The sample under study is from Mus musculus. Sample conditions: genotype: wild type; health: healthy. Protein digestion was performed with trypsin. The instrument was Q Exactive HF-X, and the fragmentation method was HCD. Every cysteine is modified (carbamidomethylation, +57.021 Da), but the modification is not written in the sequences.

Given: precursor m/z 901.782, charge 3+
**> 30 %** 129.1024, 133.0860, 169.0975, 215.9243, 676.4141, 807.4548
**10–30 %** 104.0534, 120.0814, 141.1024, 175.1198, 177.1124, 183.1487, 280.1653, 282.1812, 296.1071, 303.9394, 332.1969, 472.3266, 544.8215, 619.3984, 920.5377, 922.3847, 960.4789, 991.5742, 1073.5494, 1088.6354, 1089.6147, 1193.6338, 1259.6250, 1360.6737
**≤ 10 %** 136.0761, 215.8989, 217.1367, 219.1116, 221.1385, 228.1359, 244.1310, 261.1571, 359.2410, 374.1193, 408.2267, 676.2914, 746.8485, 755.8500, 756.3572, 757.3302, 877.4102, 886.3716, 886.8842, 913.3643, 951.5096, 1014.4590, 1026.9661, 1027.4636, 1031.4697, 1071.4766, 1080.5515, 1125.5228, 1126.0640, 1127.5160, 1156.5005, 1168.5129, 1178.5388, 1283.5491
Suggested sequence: CYPDRVDYVDKVLETTVEIFNK, fairly high, 90%
Modifications: only the fixed ones
Molecular formula: C121H187N29O39S
Calculated mass: 2702.3262 Da
Share of listed intensity explained: 16%
Backbone bonds with an ion: 7 of 21
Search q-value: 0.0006
Protein: Vacuolar protein sorting-associated protein 35 (Vps35, Q9EQH3)
Taxon: Mus musculus
Explained peaks: 261.1571 = y2, 408.2267 = y3, 951.5096 = y8, 1080.5515 = y9, 1193.6338 = y10, 1168.5129 = b9, 1283.5491 = b10, 755.8500 = b12++, 129.1024 = y1-H2O, 244.1310 = y2-NH3, 746.8485 = b12-H2O++, 296.1071 = a2, 120.0814 = imm(F), 136.0761 = imm(Y), 756.3572 = b12++ isotope
Likely interfering peptide: KKDYCGCMIIEDEEAPISITLDDTKPDGSMPAIMGFILAR (5+, m/z 901.04): 175.1198 = y1, 359.2410 = y3, 472.3266 = y4, 676.4141 = y6, 807.4548 = y7, 920.5377 = y8, 991.5742 = y9, 1156.5005 = b9